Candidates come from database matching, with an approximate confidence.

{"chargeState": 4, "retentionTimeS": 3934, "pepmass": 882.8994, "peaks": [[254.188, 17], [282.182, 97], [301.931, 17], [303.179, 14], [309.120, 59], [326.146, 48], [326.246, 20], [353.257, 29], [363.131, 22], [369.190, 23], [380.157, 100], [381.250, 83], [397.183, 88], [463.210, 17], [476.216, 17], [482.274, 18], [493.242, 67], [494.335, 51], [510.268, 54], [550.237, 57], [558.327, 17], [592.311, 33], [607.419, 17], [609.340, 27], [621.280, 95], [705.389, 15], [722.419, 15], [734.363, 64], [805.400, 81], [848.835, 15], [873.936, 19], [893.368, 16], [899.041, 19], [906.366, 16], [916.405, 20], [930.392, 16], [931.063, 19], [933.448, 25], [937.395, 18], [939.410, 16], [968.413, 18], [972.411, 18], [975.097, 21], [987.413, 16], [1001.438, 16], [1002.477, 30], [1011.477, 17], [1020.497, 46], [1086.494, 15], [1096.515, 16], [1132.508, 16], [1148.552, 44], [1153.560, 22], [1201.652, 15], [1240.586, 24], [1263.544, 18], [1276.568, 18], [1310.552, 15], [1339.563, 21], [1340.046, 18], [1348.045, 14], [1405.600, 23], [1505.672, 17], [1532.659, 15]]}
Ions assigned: y(2) +QR at 303.18, y(3) +C[Carbamidomethyl] at 463.21, y(4) +S at 550.24, y(5) +A at 621.28, y(6) +L at 734.36, y(7) +A at 805.40, y(8) +Q at 933.45, y(9) +S at 1020.50, y(11) +GA at 1148.55, y(14) +QND at 1505.67, b(3) +NNP at 326.15, b(4) +A at 397.18, b(5) +I at 510.27, b(6) +V at 609.34, b(7) +I at 722.42, y(9)-18 at 1002.48, b(3)-17 at 309.12, b(4)-17 at 380.16, b(5)-17 at 493.24, b(6)-17 at 592.31, b(7)-17 at 705.39, a(4) at 369.19, a(5) at 482.27, internal PAI at 282.18, internal IVI at 326.25, internal PAIV at 381.25, internal PAIVI at 494.34, internal PAIVII at 607.42
Candidates: {"NNPAIVIIGNNGQIHYDHQNDGASQALASC[Carbamidomethyl]QR plus an iron(III) ion in place of three protons (+52.911 Da), site not determined": "possible"}

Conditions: The sample comes from Homo sapiens. Conditions of this sample: time: 3 h; method: label-free. Protease: trypsin. The data were collected using HCD fragmentation.